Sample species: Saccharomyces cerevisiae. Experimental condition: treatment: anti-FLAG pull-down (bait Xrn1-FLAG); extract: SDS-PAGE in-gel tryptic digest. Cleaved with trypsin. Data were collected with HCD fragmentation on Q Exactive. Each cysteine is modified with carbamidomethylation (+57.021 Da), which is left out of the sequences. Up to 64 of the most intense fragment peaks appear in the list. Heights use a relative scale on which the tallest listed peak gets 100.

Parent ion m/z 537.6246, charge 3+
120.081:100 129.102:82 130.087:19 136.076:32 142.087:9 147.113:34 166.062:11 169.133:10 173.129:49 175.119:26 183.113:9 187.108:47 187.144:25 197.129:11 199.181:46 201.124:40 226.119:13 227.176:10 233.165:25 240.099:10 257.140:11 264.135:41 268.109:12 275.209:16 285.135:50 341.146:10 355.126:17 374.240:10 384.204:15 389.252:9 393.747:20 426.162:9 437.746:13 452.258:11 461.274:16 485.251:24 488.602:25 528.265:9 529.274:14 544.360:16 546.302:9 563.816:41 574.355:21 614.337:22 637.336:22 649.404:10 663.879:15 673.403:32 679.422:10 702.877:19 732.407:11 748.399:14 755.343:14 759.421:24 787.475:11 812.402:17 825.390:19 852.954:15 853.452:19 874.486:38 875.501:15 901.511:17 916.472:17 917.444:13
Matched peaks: 147.113 -> y1 | 544.360 -> y4 | 673.403 -> y5 | 393.747 -> y6++ | 901.511 -> y7 | 563.816 -> y9++ | 614.337 -> y10++ | 663.879 -> y11++ | 732.407 -> y12++ | 488.602 -> y12+++ | 285.135 -> b2 | 384.204 -> b3 | 485.251 -> b4 | 825.390 -> b7 | 129.102 -> y1-H2O | 130.087 -> y1-NH3 | 257.140 -> a2 | 341.146 -> internal PQD | 120.081 -> imm. F
Potential peptides:
  FHVTPQDIEQLRK - very likely
Modified residues: none | Chemical formula: C72H115N21O21 | Explained intensity: 40% | Backbone bonds with an ion: 9 of 12 | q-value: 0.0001